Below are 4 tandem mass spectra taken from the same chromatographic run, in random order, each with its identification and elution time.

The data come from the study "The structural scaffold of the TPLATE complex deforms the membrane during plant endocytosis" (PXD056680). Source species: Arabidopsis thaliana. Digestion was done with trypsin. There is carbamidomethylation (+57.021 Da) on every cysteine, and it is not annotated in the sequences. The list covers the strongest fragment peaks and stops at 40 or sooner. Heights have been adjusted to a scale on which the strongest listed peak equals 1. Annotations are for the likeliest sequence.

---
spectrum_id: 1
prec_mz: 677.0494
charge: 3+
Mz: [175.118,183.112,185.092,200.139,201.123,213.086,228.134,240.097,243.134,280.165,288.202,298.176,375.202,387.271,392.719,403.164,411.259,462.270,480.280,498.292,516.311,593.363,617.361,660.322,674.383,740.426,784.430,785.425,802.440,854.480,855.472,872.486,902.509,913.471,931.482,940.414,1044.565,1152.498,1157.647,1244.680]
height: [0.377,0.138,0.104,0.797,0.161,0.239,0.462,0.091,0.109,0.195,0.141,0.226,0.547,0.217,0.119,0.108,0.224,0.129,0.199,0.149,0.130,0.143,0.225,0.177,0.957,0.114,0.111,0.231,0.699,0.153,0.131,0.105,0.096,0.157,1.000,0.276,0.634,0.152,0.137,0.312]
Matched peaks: {"175.118": "y1 +R", "288.202": "y2 +L", "387.271": "y3 +V", "516.311": "y4 +E", "617.361": "y5 +T", "674.383": "y6 +G", "802.440": "y7 +Q", "931.482": "y8 +E", "1044.565": "y9 +I", "1157.647": "y10 +I", "1244.680": "y11 +S", "228.134": "b2 +NL", "375.202": "b3 +F", "872.486": "b8", "784.430": "y7-H2O", "392.719": "y7-H2O++", "913.471": "y8-H2O", "854.480": "b8-H2O", "200.139": "a2", "183.112": "int. SL-H2O", "185.092": "int. PS", "201.123": "int. SL", "243.134": "int. IE", "280.165": "int. PSL-H2O", "298.176": "int. PSL", "411.259": "int. PSLL", "498.292": "int. PSLLS"}
Potential peptides:
* NLFPSLLSIIEQGTEVLR, 99%
Elution time: 162.5 minutes

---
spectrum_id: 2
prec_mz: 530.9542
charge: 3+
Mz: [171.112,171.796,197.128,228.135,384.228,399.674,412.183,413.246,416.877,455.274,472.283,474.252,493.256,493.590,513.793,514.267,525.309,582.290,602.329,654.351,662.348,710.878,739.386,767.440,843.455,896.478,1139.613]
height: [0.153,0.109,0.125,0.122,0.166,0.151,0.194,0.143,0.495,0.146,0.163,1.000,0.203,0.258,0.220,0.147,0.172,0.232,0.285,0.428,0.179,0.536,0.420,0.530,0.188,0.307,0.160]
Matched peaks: {"525.309": "y5", "654.351": "y6 +E", "767.440": "y7 +L", "384.228": "y7++", "896.478": "y8 +E", "662.348": "y12++", "710.878": "y13++ +P", "474.252": "y13+++", "739.386": "y14++ +G", "493.256": "y14+++", "171.112": "b2 +LG", "582.290": "b6", "412.183": "int. PGQE", "493.590": "y14+++ isotope"}
Potential peptides:
* LGPGQEIELEAHAVK, 99%
Elution time: 66.8 minutes

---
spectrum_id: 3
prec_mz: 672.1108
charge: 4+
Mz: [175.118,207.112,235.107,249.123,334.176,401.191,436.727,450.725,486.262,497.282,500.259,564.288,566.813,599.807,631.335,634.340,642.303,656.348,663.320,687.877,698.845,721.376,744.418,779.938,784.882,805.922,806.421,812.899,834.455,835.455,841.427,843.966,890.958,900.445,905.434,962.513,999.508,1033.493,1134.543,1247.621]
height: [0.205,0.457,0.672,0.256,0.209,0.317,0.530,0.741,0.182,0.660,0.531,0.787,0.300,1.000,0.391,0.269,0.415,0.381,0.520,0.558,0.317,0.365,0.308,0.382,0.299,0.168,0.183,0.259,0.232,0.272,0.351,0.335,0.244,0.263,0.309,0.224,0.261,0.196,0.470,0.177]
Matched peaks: {"175.118": "y1 +R", "497.282": "y4 +PQP", "634.340": "y5 +H", "721.376": "y6 +S", "834.455": "y7 +L", "962.513": "y8 +Q", "566.813": "y10++ +GL", "631.335": "y11++ +E", "687.877": "y12++ +L", "744.418": "y13++ +L", "779.938": "y14++ +A", "843.966": "y15++ +Q", "401.191": "b7++", "900.445": "b8 +V", "450.725": "b8++", "999.508": "b9 +V", "500.259": "b9++", "564.288": "b10++ +Q", "599.807": "b11++ +A", "656.348": "b12++ +L", "805.922": "b15++ +LEG", "835.455": "y15-NH3++", "806.421": "b15++ isotope"}
Potential peptides:
* [-17.0265]-QQGHRPNVVQALLEGLQLSHPQPR, 99%
Elution time: 134.1 minutes

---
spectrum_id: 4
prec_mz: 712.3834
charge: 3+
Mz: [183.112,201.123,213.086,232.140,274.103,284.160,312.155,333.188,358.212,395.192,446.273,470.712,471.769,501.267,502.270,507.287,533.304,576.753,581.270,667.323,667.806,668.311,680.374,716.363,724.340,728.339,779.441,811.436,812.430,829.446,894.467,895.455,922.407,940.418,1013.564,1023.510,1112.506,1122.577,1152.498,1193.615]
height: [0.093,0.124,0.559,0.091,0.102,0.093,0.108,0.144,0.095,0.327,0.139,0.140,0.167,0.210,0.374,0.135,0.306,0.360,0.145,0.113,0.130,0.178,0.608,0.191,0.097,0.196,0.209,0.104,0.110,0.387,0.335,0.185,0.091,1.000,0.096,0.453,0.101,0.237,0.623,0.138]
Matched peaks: {"232.140": "y2 +GR", "333.188": "y3 +T", "446.273": "y4 +I", "533.304": "y5 +S", "680.374": "y6 +F", "779.441": "y7 +V", "894.467": "y8 +D", "1023.510": "y9 +E", "1122.577": "y10 +V", "1193.615": "y11 +A", "716.363": "b6", "829.446": "b7 +L", "1013.564": "b9 +LA", "213.086": "b2-NH3", "811.436": "b7-H2O", "183.112": "int. SI-H2O", "201.123": "int. SI", "358.212": "int. LPF"}
Potential peptides:
* QTELPFLLAVEDVFSITGR, 99%
Elution time: 163.7 minutes